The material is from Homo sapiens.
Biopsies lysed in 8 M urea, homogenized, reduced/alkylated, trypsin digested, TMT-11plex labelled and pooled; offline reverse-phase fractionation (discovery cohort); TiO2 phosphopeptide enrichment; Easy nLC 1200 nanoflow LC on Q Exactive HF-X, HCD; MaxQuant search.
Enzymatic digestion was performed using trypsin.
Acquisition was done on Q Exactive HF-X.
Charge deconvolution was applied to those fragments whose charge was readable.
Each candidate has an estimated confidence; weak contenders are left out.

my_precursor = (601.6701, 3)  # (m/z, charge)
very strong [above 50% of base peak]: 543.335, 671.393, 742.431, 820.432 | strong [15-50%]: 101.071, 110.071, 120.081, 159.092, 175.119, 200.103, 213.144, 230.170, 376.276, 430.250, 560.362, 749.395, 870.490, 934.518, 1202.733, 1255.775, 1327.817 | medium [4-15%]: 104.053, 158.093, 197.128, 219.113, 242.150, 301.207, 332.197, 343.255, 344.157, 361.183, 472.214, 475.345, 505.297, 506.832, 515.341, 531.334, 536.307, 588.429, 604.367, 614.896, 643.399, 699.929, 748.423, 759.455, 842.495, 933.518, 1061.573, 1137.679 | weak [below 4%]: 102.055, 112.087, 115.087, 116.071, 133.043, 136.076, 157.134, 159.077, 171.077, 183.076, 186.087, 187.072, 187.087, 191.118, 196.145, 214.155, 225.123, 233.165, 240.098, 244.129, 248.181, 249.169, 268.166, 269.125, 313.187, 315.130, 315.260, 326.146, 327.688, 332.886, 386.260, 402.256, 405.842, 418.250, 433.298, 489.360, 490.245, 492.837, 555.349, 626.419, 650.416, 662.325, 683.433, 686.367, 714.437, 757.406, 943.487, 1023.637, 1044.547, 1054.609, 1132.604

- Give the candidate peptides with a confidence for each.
  (tmt)-AELQAQIAFLQGER
Certainty: 99%

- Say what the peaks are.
  101.071  Imm-Q
102.055  Imm-E
112.087  Imm-R-NH3
120.081  Imm-F
158.093  y1-NH3
159.077  internal-GE-CO
175.119  y1
186.087  internal-QG
187.072  internal-GE
191.118  internal-AF-CO
200.103  internal-QA
214.155  internal-LQ-CO
219.113  internal-AF
230.170  cleaved tag
242.150  internal-LQ
301.207  b1
313.187  internal-LQA
315.130  internal-QGE
332.197  internal-IAF
344.157  y3-NH3
361.183  y3
402.256  a2
430.250  b2
472.214  y4-NH3
515.341  a3
543.335  b3
643.399  a4
671.393  b4
714.437  a5
742.431  b5
749.395  y6
820.432  y7
842.495  a6
870.490  b6
933.518  y8
1044.547  y9-NH3
1054.609  b8
1061.573  y9
1132.604  y10

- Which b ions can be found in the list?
  b1, b2, b3, b4, b5, b6 and b8.

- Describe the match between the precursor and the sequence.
  Calculation gives m/z 601.6703, hence an error of -0.3 ppm.

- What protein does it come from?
  Striatin (STRN, O43815), residues 75 to 88.

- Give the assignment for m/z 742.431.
  The peak at m/z 742.431 is the ion b5, which here means the first 5 residues (AELQA), charge 1+.